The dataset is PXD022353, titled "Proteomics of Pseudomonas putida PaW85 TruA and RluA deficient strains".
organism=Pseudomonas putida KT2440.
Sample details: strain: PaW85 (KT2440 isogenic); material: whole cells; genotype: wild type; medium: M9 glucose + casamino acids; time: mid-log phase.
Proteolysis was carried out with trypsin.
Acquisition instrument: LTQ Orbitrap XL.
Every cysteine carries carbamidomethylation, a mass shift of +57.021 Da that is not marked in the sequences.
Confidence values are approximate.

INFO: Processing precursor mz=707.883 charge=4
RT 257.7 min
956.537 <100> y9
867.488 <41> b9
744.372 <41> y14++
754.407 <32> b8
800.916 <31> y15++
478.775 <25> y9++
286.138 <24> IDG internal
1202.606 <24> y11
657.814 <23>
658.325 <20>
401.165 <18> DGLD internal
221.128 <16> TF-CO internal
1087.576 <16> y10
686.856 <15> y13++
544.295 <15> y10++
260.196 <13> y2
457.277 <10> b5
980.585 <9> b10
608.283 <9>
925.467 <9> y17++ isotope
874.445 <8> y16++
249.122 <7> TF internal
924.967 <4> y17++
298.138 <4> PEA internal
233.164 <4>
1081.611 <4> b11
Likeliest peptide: GKGITPEALLTFIDGLDMPAEAKAELK 90%
Elemental formula: C127H210N30O40S | Calculated monoisotopic mass: 2827.5041 Da | Explained intensity: 89% | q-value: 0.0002 | Protein: Adenylosuccinate lyase (purB, Q88FR7) | Protein's organism: Pseudomonas putida